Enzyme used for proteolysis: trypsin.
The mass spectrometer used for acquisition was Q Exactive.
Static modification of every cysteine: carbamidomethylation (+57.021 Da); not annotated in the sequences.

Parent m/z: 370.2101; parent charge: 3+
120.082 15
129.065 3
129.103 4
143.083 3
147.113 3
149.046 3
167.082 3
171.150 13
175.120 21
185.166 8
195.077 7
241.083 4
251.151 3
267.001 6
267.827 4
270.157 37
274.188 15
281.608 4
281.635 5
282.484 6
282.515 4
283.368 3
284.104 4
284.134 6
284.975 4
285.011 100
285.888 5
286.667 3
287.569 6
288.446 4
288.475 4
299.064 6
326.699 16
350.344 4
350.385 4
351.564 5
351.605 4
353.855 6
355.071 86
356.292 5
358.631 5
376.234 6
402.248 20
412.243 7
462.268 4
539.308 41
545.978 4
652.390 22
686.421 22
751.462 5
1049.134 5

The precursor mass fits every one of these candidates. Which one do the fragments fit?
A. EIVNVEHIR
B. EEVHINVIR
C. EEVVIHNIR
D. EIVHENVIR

C, i.e. EEVVIHNIR. Matches among the b and y ions: 1 for A, 3 for B, 8 for C and 1 for D.

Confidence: very high
Peak labels:
539.308,y4
270.157,y4 2+
652.390,y5
175.120,y1
402.248,y3
326.699,y5 2+
376.234,y6 2+
751.462,y6
241.083,b2-H2O